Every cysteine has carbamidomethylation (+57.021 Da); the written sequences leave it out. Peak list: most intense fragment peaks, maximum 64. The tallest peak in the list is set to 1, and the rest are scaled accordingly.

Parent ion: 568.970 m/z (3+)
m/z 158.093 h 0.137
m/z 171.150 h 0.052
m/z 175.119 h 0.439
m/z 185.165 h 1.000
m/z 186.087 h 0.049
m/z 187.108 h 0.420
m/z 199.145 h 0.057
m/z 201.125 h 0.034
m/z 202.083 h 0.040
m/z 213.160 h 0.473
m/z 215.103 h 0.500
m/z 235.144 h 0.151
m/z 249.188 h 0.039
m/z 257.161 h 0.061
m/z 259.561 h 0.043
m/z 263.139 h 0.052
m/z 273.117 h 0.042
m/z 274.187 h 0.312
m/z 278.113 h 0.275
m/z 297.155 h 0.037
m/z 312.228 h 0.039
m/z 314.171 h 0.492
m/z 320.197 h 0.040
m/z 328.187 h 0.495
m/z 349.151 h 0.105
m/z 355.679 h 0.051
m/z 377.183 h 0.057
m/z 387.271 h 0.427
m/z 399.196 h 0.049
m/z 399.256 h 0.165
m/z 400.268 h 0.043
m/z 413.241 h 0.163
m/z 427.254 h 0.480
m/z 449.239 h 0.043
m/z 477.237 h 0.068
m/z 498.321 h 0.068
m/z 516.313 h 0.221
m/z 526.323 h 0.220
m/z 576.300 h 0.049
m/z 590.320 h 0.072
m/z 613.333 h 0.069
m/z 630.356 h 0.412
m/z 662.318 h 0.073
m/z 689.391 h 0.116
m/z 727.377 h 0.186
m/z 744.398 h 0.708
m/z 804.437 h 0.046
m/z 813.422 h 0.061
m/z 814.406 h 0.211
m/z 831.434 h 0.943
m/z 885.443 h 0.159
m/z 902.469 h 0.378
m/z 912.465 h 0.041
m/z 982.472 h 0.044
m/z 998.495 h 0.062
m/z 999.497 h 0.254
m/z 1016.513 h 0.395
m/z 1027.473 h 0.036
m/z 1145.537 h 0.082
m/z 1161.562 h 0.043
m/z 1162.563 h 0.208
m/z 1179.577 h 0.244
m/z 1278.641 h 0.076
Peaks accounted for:
y1-NH3	158.093
VV-CO internal	171.150
y1	175.119
a2	185.165
NA internal	186.087
VD-CO internal	187.108
VV internal	199.145
SN internal	202.083
b2	213.160
VD internal	215.103
VY-CO internal	235.144
y2-NH3	257.161
VY internal	263.139
NAS internal	273.117
y2	274.187
YN internal	278.113
VDV internal	314.171
b3	328.187
YNA internal	349.151
VYN internal	377.183
y3	387.271
VDVV internal	413.241
b4	427.254
DVVY internal	477.237
y4	516.313
b5	526.323
y5-NH3	613.333
y5	630.356
b6	689.391
y6-NH3	727.377
y6	744.398
y7-H2O	813.422
y7-NH3	814.406
y7	831.434
y8-NH3	885.443
y8	902.469
y9-H2O	998.495
y9	1016.513
y10-H2O	1161.562
y10	1179.577
y11	1278.641
Candidate sequences:
* IVDVVYNASNNELVR	confident
PTMs: none
Chemical formula: C74H121N21O25
Theoretical neutral mass: 1703.8842 Da
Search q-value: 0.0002
Order not fixed by the main ion series: I1-V2

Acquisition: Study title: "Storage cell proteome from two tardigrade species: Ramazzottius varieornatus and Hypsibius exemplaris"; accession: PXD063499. Species listed for the study: Ramazzottius varieornatus and Hypsibius exemplaris. Proteolysis: trypsin. The peptide ions were fragmented by HCD; the mass spectrometer was Orbitrap Exploris 480.